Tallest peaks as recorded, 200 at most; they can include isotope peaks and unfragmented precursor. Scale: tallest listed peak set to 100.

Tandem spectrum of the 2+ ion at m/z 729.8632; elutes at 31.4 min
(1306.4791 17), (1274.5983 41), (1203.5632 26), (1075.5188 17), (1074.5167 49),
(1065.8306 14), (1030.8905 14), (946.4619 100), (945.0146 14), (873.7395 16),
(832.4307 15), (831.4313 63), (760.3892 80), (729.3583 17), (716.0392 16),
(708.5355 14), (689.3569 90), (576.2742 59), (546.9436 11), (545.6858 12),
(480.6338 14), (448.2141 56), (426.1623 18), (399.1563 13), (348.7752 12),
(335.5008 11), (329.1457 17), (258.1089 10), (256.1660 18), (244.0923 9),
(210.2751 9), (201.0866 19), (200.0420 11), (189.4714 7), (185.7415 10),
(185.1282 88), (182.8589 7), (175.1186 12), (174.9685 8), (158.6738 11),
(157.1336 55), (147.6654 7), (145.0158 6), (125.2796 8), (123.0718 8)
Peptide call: ALAEQDAALQGSER 0.99
PTMs: none; Molecular formula: C59H99N19O24; Precursor mass error: +0.6 ppm; Intensity explained: 73%; Bond coverage: 10 of 13; Protein's organism: Candidatus Thiodictyon
Ion assignments: 157.1336 -> a2 | 175.1186 -> y1 | 185.1282 -> b2 | 201.0866 -> AE internal | 244.0923 -> QD internal | 256.1660 -> b3 | 258.1089 -> EQ internal | 329.1457 -> AEQ internal | 448.2141 -> y4 | 576.2742 -> y5 | 689.3569 -> y6 | 760.3892 -> y7 | 831.4313 -> y8 | 832.4307 -> y8 13C | 946.4619 -> y9 | 1074.5167 -> y10 | 1075.5188 -> y10 13C | 1203.5632 -> y11 | 1274.5983 -> y12

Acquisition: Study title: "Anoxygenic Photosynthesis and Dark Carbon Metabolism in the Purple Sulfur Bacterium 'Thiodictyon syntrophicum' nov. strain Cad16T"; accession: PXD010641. Sample organism: Candidatus Thiodictyon syntrophicum str. Cad16. The sample: strain: Cad16T; genome: GCA_002813775.1; material: cells from in situ dialysis bag culture; medium: autotrophic Pfennig's medium II; setting: Lake Cadagno chemocline, in situ. The proteins had been digested by trypsin. Instrument: Q Exactive; fragmentation: HCD.